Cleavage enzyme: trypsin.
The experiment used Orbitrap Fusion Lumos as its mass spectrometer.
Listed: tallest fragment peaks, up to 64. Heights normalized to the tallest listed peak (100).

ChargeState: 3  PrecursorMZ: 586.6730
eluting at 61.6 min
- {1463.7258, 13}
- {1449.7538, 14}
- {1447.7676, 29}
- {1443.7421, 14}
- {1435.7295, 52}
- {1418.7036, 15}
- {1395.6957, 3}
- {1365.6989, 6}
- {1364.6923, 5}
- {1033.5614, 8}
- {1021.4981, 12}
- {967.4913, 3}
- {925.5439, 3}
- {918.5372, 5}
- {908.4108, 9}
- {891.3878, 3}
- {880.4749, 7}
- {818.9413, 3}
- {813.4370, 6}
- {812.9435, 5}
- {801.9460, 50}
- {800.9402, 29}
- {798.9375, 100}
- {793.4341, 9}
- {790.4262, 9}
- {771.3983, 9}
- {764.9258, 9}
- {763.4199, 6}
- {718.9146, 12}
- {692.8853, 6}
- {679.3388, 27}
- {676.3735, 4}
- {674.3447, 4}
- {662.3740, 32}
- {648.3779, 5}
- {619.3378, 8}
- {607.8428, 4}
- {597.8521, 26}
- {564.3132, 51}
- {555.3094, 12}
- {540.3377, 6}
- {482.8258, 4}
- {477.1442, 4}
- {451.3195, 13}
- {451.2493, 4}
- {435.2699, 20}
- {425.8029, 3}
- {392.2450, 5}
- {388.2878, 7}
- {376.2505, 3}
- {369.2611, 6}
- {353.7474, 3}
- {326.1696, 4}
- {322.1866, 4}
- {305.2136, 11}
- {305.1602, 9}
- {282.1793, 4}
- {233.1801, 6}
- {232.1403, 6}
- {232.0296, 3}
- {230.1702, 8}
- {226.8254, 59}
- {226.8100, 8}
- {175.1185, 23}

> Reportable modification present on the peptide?
Yes, the following: a TMTpro tag on the N-terminus and a TMTpro tag on K1.

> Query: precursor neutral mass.
That works out to 1756.997 Da: (m/z − 1.00728) × 3.

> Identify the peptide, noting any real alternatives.
[+304.2071]-K[+304.2071]LNDDELFR (prob. 99%)

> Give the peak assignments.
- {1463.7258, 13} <?>
- {1449.7538, 14} <?>
- {1447.7676, 29} <?>
- {1443.7421, 14} <?>
- {1435.7295, 52} <?>
- {1418.7036, 15} <?>
- {1395.6957, 3} <?>
- {1365.6989, 6} <?>
- {1364.6923, 5} <?>
- {1033.5614, 8} <?>
- {1021.4981, 12} <y8>
- {967.4913, 3} <?>
- {925.5439, 3} <?>
- {918.5372, 5} <?>
- {908.4108, 9} <y7>
- {891.3878, 3} <y7-17>
- {880.4749, 7} <?>
- {818.9413, 3} <?>
- {813.4370, 6} <?>
- {812.9435, 5} <?>
- {801.9460, 50} <?>
- {800.9402, 29} <?>
- {798.9375, 100} <?>
- {793.4341, 9} <?>
- {790.4262, 9} <?>
- {771.3983, 9} <?>
- {764.9258, 9} <?>
- {763.4199, 6} <?>
- {718.9146, 12} <b7^2+>
- {692.8853, 6} <?>
- {679.3388, 27} <y5>
- {676.3735, 4} <?>
- {674.3447, 4} <?>
- {662.3740, 32} <b6^2+>
- {648.3779, 5} <?>
- {619.3378, 8} <?>
- {607.8428, 4} <?>
- {597.8521, 26} <b5^2+>
- {564.3132, 51} <y4>
- {555.3094, 12} <?>
- {540.3377, 6} <b4^2+>
- {482.8258, 4} <b3^2+>
- {477.1442, 4} <?>
- {451.3195, 13} <?>
- {451.2493, 4} <?>
- {435.2699, 20} <y3>
- {425.8029, 3} <b2^2+>
- {392.2450, 5} <?>
- {388.2878, 7} <?>
- {376.2505, 3} <?>
- {369.2611, 6} <b1^2+>
- {353.7474, 3} <?>
- {326.1696, 4} <?>
- {322.1866, 4} <y2>
- {305.2136, 11} <tag ion>
- {305.1602, 9} <y2-17>
- {282.1793, 4} <?>
- {233.1801, 6} <?>
- {232.1403, 6} <?>
- {232.0296, 3} <?>
- {230.1702, 8} <?>
- {226.8254, 59} <?>
- {226.8100, 8} <?>
- {175.1185, 23} <y1>

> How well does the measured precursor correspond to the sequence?
Expected m/z 586.6729; deviation +0.2 ppm.